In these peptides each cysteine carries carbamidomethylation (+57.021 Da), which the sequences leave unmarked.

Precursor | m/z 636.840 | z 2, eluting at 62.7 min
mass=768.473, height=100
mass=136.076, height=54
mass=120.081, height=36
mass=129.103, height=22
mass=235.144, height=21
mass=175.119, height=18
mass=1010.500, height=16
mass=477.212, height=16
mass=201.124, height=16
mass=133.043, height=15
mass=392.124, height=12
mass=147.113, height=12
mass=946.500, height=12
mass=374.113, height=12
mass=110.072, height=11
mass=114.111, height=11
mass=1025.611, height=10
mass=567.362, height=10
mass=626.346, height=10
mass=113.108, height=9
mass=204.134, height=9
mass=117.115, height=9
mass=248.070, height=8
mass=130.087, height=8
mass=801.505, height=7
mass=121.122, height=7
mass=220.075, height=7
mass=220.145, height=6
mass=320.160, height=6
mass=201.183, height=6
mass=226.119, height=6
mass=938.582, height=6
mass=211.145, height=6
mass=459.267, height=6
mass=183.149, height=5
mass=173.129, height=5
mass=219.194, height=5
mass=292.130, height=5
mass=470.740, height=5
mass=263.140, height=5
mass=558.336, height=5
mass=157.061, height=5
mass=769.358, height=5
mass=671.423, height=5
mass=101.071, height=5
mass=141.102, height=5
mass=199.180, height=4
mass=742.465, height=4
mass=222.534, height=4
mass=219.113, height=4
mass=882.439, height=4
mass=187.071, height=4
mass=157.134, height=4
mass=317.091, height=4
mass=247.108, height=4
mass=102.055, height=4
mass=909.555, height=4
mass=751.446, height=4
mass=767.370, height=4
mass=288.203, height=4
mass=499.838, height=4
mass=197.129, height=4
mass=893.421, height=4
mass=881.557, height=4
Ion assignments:
| m/z | ion |
|---|---|
| 768.473 | y(7) |
| 175.119 | y(1) |
| 133.043 | a(1) |
| 392.124 | b(4) |
| 374.113 | b(4)-H2O |
| 1025.611 | y(10) |
| 248.070 | b(2) |
| 220.075 | a(2) |
| 938.582 | y(9) |
| 459.267 | y(4) |
| 558.336 | y(5) |
| 671.423 | y(6) |
| 317.091 | b(3)-H2O |
| 751.446 | y(7)-NH3 |
| 288.203 | y(2) |
| 881.557 | y(8) |
Likeliest peptide: CSSGIPLVGNLR
Conf.: high
Close rivals: nothing close
Modifications: only the fixed ones
Chemical formula: C53H93N17O17S
Intensity explained: 34%
Species: Homo sapiens
Measured neutral mass: 1271.665 Da
Residues the ladder does not order: C1-S2, G9-N10

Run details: Organism: Homo sapiens. Sample details: material: kidney tissue; method: LC-MS/MS, Q Exactive HF. Proteins were cut into peptides with trypsin. Note that fragmentation was by HCD.